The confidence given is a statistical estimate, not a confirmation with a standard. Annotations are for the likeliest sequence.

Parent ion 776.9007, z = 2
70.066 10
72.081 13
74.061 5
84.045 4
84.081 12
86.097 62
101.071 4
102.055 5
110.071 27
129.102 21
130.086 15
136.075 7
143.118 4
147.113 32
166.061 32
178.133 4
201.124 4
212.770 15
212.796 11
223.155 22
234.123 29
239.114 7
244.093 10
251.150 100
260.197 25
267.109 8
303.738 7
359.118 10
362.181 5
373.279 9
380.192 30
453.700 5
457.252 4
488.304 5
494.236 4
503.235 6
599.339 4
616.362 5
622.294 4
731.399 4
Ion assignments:
72.081: imm V
74.061: imm T
84.045: imm E-H2O
84.081: imm K-NH3
86.097: imm L/I
101.071: imm Q
102.055: imm E
110.071: imm H
129.102: y1-H2O
130.086: y1-NH3
147.113: y1
201.124: int(TV)
223.155: a2
239.114: int(HE-CO)
244.093: int(EN)
251.150: b2
260.197: y2
267.109: int(HE)
359.118: int(DQD)
373.279: y3
380.192: b3
457.252: y8-H2O++
488.304: y4
494.236: b4
599.339: y5-NH3
616.362: y5
622.294: b5
731.399: y6
Best hit: LHENQTVDQDILK
How sure: 0.99
Modified residues: none | Error: -1.6 ppm | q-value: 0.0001 | Source protein: Cell surface hydrolase (FTRO_0010760, A0A3F3HCE2) | Residues: 266-278 | Observed mass: 1551.787 Da | Residues the ladder does not order: L1-H2, T6-V7

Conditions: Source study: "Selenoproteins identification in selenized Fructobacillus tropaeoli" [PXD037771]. The sample originates from Fructobacillus tropaeoli. The proteins had been digested by trypsin. Acquired on Q Exactive HF with HCD.